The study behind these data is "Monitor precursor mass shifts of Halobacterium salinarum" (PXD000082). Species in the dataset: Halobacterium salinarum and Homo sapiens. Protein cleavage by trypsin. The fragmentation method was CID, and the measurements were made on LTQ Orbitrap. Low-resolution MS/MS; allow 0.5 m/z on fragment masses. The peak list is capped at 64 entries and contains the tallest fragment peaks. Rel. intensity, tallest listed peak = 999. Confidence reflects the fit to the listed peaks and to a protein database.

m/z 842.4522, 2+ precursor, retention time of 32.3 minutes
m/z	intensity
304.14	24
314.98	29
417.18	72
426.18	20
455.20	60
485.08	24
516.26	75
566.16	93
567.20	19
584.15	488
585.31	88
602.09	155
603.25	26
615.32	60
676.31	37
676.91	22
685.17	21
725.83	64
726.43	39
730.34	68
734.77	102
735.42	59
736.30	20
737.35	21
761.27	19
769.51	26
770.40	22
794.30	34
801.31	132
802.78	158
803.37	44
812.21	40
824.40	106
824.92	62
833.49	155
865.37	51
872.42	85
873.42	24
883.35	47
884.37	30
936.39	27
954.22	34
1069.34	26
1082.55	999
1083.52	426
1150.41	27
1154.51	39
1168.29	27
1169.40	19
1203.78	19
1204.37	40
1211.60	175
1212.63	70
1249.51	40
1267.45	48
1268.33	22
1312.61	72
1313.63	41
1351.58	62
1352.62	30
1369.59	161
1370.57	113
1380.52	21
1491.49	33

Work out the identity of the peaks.
304.14,y2
314.98,b4
417.18,y3
455.20,b6-H2O
516.26,y4
584.15,b7-H2O
585.31,b7-H2O+i
602.09,b7
603.25,b7+i
615.32,y5
730.34,y6
734.77,y14^2
794.30,b9-H2O
801.31,y7
812.21,b9
833.49,prec-H2O^2
865.37,b10-H2O
872.42,y8
873.42,y8+i
883.35,b10
884.37,b10+i
936.39,b11-H2O
1069.34,b12
1082.55,y10
1083.52,y10+i
1211.60,y11
1212.63,y11+i
1249.51,b14-H2O
1267.45,b14
1268.33,b14+i
1312.61,y12
1313.63,y12+i
1351.58,y13-H2O
1369.59,y13
1370.57,y13+i

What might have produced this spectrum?
SGAVGTEPLAADVVLER
Reliability: 99%
Also possible: none in contention